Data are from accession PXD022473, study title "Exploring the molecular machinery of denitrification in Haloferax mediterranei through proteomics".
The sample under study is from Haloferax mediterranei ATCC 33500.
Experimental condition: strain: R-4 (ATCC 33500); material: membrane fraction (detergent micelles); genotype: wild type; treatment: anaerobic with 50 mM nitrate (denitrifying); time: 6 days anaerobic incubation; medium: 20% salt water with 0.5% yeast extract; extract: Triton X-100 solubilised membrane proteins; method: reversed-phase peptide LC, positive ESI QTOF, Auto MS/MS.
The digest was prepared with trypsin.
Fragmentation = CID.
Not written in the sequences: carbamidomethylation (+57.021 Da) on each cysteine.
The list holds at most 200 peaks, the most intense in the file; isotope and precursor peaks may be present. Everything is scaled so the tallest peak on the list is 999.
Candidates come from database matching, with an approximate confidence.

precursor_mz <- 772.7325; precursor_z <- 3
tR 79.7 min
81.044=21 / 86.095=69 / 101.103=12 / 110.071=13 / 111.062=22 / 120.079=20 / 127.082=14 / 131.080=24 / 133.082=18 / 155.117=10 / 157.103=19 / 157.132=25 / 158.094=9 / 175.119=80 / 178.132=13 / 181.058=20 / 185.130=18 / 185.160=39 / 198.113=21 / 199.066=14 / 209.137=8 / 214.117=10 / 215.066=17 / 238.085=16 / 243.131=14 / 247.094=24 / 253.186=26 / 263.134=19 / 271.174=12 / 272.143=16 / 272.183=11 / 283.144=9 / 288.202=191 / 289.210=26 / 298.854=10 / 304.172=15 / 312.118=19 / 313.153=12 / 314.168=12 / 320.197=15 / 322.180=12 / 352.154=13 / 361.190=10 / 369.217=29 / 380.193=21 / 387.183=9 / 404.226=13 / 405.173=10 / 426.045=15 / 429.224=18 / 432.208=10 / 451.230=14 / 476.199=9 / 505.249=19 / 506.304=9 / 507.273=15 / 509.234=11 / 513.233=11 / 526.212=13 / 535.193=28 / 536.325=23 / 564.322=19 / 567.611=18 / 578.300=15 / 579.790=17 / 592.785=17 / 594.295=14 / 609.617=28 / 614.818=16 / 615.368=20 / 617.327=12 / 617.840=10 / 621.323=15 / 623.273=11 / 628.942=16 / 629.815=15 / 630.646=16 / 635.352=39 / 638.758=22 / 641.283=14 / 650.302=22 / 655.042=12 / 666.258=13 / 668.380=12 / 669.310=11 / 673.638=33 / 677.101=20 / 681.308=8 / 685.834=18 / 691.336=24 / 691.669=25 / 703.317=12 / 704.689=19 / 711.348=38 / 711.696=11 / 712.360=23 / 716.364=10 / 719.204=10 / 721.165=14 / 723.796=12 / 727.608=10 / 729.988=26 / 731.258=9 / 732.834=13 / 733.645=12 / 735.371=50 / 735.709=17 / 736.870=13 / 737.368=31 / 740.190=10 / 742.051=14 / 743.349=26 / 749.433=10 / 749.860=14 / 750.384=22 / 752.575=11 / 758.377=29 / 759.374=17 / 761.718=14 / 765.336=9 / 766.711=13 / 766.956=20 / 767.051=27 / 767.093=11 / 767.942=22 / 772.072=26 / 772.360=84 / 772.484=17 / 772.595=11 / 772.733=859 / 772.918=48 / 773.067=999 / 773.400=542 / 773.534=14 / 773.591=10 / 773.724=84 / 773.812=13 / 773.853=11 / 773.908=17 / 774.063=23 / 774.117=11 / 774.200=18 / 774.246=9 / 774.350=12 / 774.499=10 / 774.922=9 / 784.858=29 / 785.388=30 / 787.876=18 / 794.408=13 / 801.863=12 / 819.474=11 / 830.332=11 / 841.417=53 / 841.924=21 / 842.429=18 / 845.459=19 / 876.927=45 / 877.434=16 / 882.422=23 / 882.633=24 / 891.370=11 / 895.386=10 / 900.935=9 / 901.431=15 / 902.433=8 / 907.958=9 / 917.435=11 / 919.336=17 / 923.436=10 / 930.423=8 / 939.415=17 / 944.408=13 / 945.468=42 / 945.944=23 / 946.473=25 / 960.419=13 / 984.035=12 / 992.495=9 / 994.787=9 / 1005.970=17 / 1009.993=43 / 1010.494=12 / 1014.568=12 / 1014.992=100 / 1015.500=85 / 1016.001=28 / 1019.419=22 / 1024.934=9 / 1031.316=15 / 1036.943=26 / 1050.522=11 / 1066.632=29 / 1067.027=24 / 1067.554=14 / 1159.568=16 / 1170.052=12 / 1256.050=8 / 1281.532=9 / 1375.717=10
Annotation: 175.119 y1 +R, 288.202 y2 +L, 845.459 y7, 841.417 y17++, 876.927 y18++ +A, 945.468 y19++ +H, 1009.993 y20++ +E, 185.130 b2 +LA, 564.322 b5 +LEH, 635.352 b6 +A, 819.474 b8 +LA, 685.834 b15++, 907.958 b19++, 1014.992 b21++ +VD, 158.094 y1-NH3, 271.174 y2-NH3, 1005.970 b21-H2O++, 157.132 a2, 767.051 parent-NH3+++, 772.733 parent+++, 314.168 int. ALE, 380.193 int. LEH, 451.230 int. ALEH, 86.095 immonium L/I, 110.071 immonium H, 773.067 parent+++ 13C, 773.400 parent+++ 13C2, 841.924 y17++ 13C, 842.429 y17++ 13C2, 877.434 y18++ 13C, 1010.494 y20++ 13C, 1015.500 b21++ 13C, 1016.001 b21++ 13C2
Ranked matches:
  LALEHALAGASEAGGTTELVDLR + a sodium ion in place of a proton (+21.982 Da) (site open) | weak, 40%
Precursor neutral mass: 2315.176 Da